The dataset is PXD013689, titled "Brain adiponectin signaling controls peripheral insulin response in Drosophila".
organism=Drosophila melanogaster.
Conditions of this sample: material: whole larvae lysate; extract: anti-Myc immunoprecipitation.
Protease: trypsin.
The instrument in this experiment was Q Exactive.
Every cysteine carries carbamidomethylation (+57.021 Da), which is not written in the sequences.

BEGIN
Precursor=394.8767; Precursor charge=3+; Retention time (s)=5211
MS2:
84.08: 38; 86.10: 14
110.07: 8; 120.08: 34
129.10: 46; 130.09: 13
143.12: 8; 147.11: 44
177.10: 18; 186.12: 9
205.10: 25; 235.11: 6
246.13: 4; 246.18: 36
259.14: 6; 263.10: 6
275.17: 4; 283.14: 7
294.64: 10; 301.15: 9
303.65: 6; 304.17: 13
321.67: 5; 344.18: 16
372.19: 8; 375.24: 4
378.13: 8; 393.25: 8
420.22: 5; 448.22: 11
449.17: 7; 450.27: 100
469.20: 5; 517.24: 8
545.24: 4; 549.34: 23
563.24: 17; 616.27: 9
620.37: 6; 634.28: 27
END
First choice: GKDFDAVGFVK
ID confidence: confident, 99%
Mods: none
Chemical formula: C55H83N13O16
Explained intensity: 85%
Bond coverage: 9 of 10
Protein: ADP,ATP carrier protein (sesB, Q26365)
Residues: 15-25
Species: Drosophila melanogaster
Cleavage: one end was not made by the enzyme
Residues whose order the peaks leave open: G1-K2
Explained peaks:
mz,ion
450.27,y4
129.10,y1-H2O
147.11,y1
84.08,immonium K-NH3
246.18,y2
120.08,immonium F
634.28,b6
205.10,GF internal
549.34,y5
177.10,GF-CO internal
563.24,b5
130.09,y1-NH3
304.17,VGF internal
448.22,b4
301.15,b3
186.12,b2
616.27,b6-H2O
378.13,DFD internal
393.25,y3
283.14,b3-H2O
449.17,DFDA internal
263.10,DF internal
620.37,y6
235.11,DF-CO internal
420.22,a4
545.24,b5-H2O
275.17,y5 2+
375.24,y3-H2O